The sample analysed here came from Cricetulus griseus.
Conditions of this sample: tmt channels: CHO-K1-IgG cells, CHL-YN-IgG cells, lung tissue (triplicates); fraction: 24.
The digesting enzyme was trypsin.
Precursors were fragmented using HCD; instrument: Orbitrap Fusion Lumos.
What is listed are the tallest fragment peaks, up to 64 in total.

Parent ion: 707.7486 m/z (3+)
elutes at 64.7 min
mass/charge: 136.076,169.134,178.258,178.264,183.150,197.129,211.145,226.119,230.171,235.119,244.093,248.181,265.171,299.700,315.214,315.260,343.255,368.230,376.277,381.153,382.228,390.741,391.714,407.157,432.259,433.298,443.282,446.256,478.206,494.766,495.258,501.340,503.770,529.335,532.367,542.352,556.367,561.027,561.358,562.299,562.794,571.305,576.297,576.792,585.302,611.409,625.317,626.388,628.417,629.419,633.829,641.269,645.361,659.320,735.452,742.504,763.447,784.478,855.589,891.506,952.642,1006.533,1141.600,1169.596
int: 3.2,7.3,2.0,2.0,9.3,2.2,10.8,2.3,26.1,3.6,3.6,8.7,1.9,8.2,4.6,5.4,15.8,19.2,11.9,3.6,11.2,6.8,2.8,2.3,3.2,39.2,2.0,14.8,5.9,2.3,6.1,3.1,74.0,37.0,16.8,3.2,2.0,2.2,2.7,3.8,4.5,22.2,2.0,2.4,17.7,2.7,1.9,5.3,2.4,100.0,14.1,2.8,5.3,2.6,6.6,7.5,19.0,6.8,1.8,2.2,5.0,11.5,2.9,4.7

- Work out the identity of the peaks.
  {"136.076": "Imm-Y", "169.134": "internal PV-28", "183.150": "internal PL-28", "197.129": "internal PV", "211.145": "internal PL", "230.171": "intact tag", "235.119": "internal PH", "244.093": "internal QD", "315.214": "y4^2", "315.260": "a1", "343.255": "b1", "376.277": "y1", "381.153": "internal HQD", "382.228": "b4^2", "407.157": "internal QDY", "433.298": "y2", "446.256": "b5^2", "478.206": "internal PHQD", "494.766": "b6-18^2", "495.258": "b6-17^2", "501.340": "a2", "503.770": "b6^2", "529.335": "b2", "532.367": "y3", "576.297": "b7-18^2", "576.792": "b7-17^2", "585.302": "b7^2", "611.409": "y4-18", "625.317": "b8-17^2", "626.388": "b3", "629.419": "y4", "633.829": "b8^2", "641.269": "internal PHQDY", "735.452": "a4", "742.504": "y5", "763.447": "b4", "855.589": "y6", "891.506": "b5", "952.642": "y7", "1006.533": "b6", "1141.600": "a7", "1169.596": "b7"}

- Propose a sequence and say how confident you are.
  [TMT6plex]-IWPHQDYPLIPVGK[TMT6plex], high

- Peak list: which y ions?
  y1, y2, y3, y4, y5, y6 and y7.

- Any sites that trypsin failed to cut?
  The peptide contains none.